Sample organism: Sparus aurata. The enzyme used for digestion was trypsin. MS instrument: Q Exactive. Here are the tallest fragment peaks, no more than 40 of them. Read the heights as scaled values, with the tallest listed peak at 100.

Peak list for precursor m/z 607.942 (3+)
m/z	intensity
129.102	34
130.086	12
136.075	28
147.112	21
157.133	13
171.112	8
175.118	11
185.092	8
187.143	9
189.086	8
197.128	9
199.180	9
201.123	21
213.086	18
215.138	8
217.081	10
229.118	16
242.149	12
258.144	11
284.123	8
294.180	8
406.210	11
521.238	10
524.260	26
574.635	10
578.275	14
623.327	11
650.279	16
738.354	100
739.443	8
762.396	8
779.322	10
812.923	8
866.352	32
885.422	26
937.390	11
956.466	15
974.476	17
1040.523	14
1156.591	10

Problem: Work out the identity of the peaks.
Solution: 147.112 y1 +K, 406.210 y3 +MQ, 521.238 y4 +D, 650.279 y5 +E, 779.322 y6 +E, 866.352 y7 +S, 937.390 y8 +A, 524.260 b4, 623.327 b5 +V, 738.354 b6 +D, 885.422 b7 +F, 956.466 b8 +A, 129.102 y1-H2O, 130.086 y1-NH3, 258.144 y2-NH3, 189.086 SE-CO internal, 217.081 SE internal, 136.075 immonium Y

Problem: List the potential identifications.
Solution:
  RFGYVDFASEEDMQK	99%

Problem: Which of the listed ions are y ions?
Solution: y1, y3, y4, y5, y6, y7 and y8.

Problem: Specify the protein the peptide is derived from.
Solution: Nucleolin (ncl, A0A671Z3U5), residues 309 to 323.

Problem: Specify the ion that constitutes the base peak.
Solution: For m/z 738.354, the assignment is b6: the first 6 residues (RFGYVD), charge 1+.

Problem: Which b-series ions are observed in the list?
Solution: b4, b5, b6, b7 and b8.